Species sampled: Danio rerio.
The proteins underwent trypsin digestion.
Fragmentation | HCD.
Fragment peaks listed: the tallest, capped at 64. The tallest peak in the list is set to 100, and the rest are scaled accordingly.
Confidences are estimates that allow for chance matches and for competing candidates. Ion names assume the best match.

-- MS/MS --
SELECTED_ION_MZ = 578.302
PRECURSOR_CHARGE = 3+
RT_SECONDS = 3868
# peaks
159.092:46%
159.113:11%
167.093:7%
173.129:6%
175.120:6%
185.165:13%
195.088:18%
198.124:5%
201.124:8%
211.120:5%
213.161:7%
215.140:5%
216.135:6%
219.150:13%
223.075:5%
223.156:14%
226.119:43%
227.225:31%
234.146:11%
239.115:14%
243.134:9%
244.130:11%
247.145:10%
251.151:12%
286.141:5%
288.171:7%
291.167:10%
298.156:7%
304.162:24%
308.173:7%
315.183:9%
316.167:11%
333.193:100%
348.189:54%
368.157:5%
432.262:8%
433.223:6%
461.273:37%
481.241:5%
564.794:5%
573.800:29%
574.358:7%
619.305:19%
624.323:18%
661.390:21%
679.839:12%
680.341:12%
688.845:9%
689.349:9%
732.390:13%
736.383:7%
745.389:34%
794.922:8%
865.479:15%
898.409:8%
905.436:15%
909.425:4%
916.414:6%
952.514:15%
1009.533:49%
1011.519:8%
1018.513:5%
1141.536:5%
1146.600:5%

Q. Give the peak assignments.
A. {"348.189": "y4", "1009.533": "y11", "226.119": "b3-H2O", "461.273": "y5", "745.389": "y15++", "573.800": "y12++", "661.390": "y7", "624.323": "y13++", "195.088": "int HG", "952.514": "y10", "865.479": "y9", "239.115": "int TH", "185.165": "int VL-CO", "680.341": "y14-H2O++ isotope", "679.839": "y14-H2O++", "234.146": "y2", "244.130": "b3", "291.167": "y3", "243.134": "int LE", "689.349": "y14++ isotope", "688.845": "y14++", "201.124": "int SI", "794.922": "y16++", "167.093": "int HG-CO", "213.161": "int VL", "574.358": "y6", "736.383": "y15-H2O++", "173.129": "int SI-CO", "216.135": "a3", "368.157": "int ETH", "211.120": "int TH-CO", "215.140": "int LE-CO", "564.794": "y12-H2O++", "1146.600": "y12", "1141.536": "b12-H2O", "481.241": "int LETH"}

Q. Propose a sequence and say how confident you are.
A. GSVLETHGSGFSIIGGSK - 0.99

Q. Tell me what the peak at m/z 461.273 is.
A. You are looking at y5 at m/z 461.273, which corresponds to the last 5 residues (IGGSK), charge 1+.

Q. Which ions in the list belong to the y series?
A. y2, y3, y4, y5, y6, y7, y9, y10, y11, y12, y13, y14, y15 and y16.

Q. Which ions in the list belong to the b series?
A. b3.

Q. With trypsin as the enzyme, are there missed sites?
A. None.